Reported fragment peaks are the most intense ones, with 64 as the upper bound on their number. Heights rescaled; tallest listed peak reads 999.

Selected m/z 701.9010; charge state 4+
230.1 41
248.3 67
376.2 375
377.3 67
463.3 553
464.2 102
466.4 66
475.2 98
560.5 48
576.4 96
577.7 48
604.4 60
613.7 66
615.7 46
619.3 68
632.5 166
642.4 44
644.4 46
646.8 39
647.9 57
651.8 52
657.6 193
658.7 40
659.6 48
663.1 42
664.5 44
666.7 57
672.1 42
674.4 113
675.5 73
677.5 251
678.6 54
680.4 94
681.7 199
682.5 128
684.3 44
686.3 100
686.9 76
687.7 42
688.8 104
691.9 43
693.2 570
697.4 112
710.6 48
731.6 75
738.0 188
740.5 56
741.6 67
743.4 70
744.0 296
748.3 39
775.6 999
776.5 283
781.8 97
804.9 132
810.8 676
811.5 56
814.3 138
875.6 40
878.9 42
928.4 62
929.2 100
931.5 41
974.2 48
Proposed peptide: [+229.1629]-K[+229.1629]PPPATGTATVM[+15.9949]QTGGSATLSK[+229.1629]
Probability correct: 0.99
PTMs: a TMT 6/10/11-plex tag on the N-terminus, a TMT 6/10/11-plex tag on K1, oxidation on M12 and a TMT 6/10/11-plex tag on K22; Elemental formula: C113[13C]12H213N28[15N]3O38S; Precursor mass error: +1.0 ppm; Protein match: Neuron navigator 1 (NAV1, Q8NEY1); Position in protein: 609-630; Measured neutral mass: 2803.575 Da; Order not fixed by the main ion series: K1-V11, Q13-A18
Annotation: 376.2 -> y1, 463.3 -> y2, 576.4 -> y3, 677.5 -> y4, 740.5 -> b11²⁺, 814.3 -> b12²⁺, 804.9 -> b12-H2O²⁺, 475.2 -> y8²⁺ or b5²⁺, 697.4 -> parent-H2O⁴⁺, 377.3 -> y1+i, 464.2 -> y2+i, 678.6 -> y4+i

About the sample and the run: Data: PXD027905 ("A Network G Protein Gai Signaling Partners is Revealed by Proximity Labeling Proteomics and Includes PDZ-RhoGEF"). The origin of the sample is Homo sapiens. Digestion of the proteins employed trypsin. Spectra were recorded on Orbitrap Fusion using CID fragmentation. Low-resolution MS/MS; allow 0.5 m/z on fragment masses.